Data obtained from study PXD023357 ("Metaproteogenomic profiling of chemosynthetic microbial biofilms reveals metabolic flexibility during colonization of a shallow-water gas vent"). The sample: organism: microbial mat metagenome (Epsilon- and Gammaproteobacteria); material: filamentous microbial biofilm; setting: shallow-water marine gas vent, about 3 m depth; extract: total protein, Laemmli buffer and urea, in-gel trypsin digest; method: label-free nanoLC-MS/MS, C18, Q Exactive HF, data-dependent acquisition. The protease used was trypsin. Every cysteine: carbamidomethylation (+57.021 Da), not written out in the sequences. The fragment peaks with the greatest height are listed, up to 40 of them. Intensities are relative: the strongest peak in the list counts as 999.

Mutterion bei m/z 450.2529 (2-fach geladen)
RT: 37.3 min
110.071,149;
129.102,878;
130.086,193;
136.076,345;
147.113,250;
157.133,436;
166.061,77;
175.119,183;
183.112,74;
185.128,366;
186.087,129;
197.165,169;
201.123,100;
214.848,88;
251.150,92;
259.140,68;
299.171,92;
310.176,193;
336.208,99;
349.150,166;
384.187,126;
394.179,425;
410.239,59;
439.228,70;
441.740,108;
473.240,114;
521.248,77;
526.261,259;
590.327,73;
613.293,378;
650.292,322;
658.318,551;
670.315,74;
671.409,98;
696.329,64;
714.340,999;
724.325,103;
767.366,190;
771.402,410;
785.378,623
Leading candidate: KIYNAYK - 55% / KIGQYYK - 15%
Assigned peaks (top candidate): 129.102: y1-H2O, 130.086: y1-NH3, 136.076: immonium Y, 147.113: y1, 310.176: y2, 349.150: YNA internal, 441.740: parent-NH3(2+), 590.327: b5, 658.318: y5, 771.402: y6